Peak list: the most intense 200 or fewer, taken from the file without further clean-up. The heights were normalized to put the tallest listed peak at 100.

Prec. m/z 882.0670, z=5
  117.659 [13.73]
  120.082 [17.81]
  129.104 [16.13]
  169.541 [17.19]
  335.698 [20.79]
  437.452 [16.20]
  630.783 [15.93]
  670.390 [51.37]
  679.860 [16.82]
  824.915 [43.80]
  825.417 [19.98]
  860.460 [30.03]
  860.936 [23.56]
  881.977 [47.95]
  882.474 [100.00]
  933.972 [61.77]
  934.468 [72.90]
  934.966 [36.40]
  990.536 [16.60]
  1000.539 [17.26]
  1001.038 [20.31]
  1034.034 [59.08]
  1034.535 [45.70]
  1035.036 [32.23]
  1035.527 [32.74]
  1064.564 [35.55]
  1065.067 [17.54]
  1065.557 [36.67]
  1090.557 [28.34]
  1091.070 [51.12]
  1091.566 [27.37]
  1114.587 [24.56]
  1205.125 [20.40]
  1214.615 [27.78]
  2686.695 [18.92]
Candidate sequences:
#1 MVELLKQPQYKPMNVAEQVISLFAGTRGFMDDVPVEAVR, 60%
Fragment annotation:
120.082 immonium F
335.698 y6++
670.390 y6
824.915 y15++
825.417 y15++ iso1
933.972 y17++
934.468 y17++ iso1
934.966 y17++ iso2
1000.539 b17++
1001.038 b17++ iso1
1034.034 y19++
1034.535 y19++ iso1
1035.036 y19++ iso2
1064.564 b18++
1065.067 b18++ iso1
1090.557 y20++
1205.125 b21-H2O++

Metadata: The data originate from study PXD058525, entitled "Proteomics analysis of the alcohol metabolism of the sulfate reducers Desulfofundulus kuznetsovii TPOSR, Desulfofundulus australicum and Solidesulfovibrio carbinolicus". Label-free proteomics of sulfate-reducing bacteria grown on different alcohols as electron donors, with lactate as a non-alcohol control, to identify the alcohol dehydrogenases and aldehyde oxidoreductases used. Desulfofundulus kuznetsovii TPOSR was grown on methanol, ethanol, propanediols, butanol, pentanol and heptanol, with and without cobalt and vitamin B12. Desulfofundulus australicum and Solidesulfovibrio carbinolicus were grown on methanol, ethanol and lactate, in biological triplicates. Mid-exponential cells pelleted, sonicated, reduced (DTT), urea-denatured, acrylamide-alkylated, protein aggregation capture on magnetic beads, on-bead trypsin digestion, C8 cleanup; label-free nLC-MS/MS on Orbitrap Exploris 480. Sample details: material: cells; genotype: wild type; treatment: electron donor: ethanol; dose: 20 mM; medium: sulfate basal medium with cobalt and vitamin B12; time: mid-exponential phase. Digestion: trypsin. Instrument: Orbitrap Exploris 480; fragmentation: HCD.